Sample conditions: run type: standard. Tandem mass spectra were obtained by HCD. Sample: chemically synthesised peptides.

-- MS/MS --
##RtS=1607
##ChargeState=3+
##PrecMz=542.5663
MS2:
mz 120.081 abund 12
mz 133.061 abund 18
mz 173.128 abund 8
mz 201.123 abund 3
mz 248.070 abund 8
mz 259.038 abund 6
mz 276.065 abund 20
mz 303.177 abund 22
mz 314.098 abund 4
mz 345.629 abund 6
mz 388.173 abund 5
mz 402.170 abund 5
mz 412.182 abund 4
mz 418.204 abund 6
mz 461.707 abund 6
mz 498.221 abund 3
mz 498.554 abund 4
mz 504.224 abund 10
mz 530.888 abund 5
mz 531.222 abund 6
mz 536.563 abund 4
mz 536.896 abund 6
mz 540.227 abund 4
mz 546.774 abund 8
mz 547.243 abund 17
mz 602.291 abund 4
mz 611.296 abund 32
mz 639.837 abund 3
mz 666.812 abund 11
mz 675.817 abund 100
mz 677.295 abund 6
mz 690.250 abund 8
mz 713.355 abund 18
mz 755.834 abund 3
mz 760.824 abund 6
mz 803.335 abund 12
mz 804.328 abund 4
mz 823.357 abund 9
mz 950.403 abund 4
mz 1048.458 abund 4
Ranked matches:
1. DC(+57.02)EERIFEEDQR, 99%
Calculated monoisotopic mass: 1624.6787 Da; Precursor mass error: -1.0 ppm; Backbone bonds with an ion: 10 of 11; Order taken from the database: Q11-R12
Assigned peaks: 120.081 (imm F) | 248.070 (a2) | 276.065 (b2) | 303.177 (y2) | 345.629 (b5²⁺) | 402.170 (b6²⁺) | 412.182 (y6²⁺) | 418.204 (y3) | 504.224 (y11³⁺) | 531.222 (b8-H2O²⁺) | 536.563 (precursor-H2O³⁺) | 536.896 (precursor-NH3³⁺) | 540.227 (b8²⁺) | 546.774 (y8²⁺) | 547.243 (y4) | 602.291 (y9-H2O²⁺) | 611.296 (y9²⁺) | 666.812 (y10-H2O²⁺) | 675.817 (y10²⁺) | 690.250 (b5) | 755.834 (y11²⁺) | 803.335 (b6) | 823.357 (y6) | 950.403 (b7)